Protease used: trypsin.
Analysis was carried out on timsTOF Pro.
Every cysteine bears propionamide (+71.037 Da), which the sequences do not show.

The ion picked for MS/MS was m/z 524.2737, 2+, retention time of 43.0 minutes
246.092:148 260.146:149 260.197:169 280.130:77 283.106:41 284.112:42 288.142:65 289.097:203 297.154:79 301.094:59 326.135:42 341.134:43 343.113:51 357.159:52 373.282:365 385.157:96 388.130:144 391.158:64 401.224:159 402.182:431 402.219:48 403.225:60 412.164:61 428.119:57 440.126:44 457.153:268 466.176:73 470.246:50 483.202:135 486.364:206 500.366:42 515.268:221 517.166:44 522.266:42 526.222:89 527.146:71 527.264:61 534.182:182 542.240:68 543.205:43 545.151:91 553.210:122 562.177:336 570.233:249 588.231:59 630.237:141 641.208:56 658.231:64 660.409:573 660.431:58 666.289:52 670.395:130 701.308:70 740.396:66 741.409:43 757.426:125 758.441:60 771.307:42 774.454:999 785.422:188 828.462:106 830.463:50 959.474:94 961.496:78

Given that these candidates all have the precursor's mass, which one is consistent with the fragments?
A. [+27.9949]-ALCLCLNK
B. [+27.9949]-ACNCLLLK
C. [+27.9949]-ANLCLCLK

Final answer: B, [+27.9949]-ACNCLLLK. Matching the b and y ions to the spectrum gives 0 for A, 7 for B and 1 for C.

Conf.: probable, 90%
Annotated peaks: 260.197 (y2) | 373.282 (y3) | 486.364 (y4) | 660.409 (y5) | 774.454 (y6) | 388.130 (b3) | 562.177 (b4) | 757.426 (y6-NH3) | 545.151 (b4-NH3) | 658.231 (b5-NH3) | 771.307 (b6-NH3) | 246.092 (a2) | 534.182 (a4) | 515.268 (prec-H2O++) | 289.097 (internal-CN) | 401.224 (internal-CLL) | 402.182 (internal-NCL)